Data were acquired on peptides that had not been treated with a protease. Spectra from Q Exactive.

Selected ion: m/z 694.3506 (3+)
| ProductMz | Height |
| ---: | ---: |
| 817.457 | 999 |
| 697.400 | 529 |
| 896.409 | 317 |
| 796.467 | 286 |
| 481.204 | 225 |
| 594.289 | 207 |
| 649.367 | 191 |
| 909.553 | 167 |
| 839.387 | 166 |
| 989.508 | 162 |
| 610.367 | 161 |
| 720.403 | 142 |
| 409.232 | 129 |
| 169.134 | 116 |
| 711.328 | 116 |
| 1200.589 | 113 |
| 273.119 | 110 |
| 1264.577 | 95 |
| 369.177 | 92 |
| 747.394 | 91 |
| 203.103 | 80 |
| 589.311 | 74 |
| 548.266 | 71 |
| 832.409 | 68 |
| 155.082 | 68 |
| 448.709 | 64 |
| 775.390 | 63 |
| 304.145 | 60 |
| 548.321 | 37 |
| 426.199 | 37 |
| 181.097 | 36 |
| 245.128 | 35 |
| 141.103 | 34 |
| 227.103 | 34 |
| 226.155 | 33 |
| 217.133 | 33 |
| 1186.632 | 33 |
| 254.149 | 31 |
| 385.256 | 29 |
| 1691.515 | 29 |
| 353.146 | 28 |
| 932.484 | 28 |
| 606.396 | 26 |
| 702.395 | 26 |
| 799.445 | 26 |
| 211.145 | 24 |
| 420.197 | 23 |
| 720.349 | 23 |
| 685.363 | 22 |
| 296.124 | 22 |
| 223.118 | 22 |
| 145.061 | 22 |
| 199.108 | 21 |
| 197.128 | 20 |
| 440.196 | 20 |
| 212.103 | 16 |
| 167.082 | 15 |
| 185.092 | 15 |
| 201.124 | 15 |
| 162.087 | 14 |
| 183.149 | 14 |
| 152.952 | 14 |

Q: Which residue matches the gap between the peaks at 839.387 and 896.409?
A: That is a gap of 57.022, so it matches glycine (G) (residue mass 57.021).

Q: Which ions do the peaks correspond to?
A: 155.082 = int. GP | 169.134 = int. PV-CO | 197.128 = int. PV | 211.145 = y(2)-H2O | 217.133 = int. PF-CO | 245.128 = int. PF | 254.149 = int. GPV | 304.145 = b(2) | 369.177 = int. PVGD | 385.256 = y(3) | 409.232 = y(7)++ | 420.197 = b(6)++ | 440.196 = b(7)-NH3++ | 448.709 = b(7)++ | 548.266 = b(4) | 548.321 = y(4) | 589.311 = int. PATYR | 649.367 = y(5) | 702.395 = y(6)-H2O | 711.328 = b(5) | 720.403 = y(6) | 775.390 = b(6)-CH4SO | 799.445 = y(7)-H2O | 817.457 = y(7) | 832.409 = y(15)-NH3++ | 839.387 = b(6) | 896.409 = b(7) | 932.484 = y(8) | 989.508 = y(9) | 1264.577 = b(11)

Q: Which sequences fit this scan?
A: M[+15.9949]RPFYQGPVGDPATYRLP
Confidence in the match: 99%

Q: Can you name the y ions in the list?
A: y3, y4, y5, y6, y7, y8 and y9.

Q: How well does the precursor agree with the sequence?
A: Compared with the calculated m/z (694.3473), the error amounts to +4.8 ppm.